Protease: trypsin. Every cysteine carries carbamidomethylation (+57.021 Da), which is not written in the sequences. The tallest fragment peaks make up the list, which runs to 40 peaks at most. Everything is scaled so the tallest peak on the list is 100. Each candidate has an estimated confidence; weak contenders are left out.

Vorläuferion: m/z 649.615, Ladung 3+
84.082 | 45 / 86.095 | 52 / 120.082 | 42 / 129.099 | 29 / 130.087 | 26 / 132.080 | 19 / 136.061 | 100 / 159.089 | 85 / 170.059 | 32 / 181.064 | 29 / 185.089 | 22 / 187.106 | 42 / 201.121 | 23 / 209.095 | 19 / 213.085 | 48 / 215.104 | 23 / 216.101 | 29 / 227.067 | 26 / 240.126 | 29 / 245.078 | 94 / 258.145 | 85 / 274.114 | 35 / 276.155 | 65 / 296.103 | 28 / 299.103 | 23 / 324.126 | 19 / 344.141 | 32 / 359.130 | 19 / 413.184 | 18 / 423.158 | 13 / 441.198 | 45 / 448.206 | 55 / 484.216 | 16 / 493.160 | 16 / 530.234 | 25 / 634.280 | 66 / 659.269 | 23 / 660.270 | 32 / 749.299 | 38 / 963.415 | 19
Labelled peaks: 84.082: Imm-K-NH3 | 86.095: Imm-L/I | 130.087: y1-NH3 | 159.089: Imm-W | 185.089: int. PD-CO | 187.106: int. DV-CO | 213.085: int. PD | 215.104: int. DV | 227.067: b2-H2O | 245.078: b2 | 258.145: y2-H2O | 276.155: y2 | 344.141: b3 | 359.130: int. DWG | 413.184: int. WEP | 441.198: int. PDLD | 448.206: y4 | 530.234: b4 | 634.280: y5 | 659.269: b5 | 749.299: y6 | 963.415: y8
Proposed peptides:
- EDVWEPDLDVDWGDEK, probability 0.99
Mods: none
Elemental formula: C86H119N19O33
Explained intensity: 64%
Cleavages seen: 9 of 15
Precursor neutral mass: 1945.823 Da
Residues the ladder does not order: E1-D2, P6-L8, D9-V10, G13-D14, E15-K16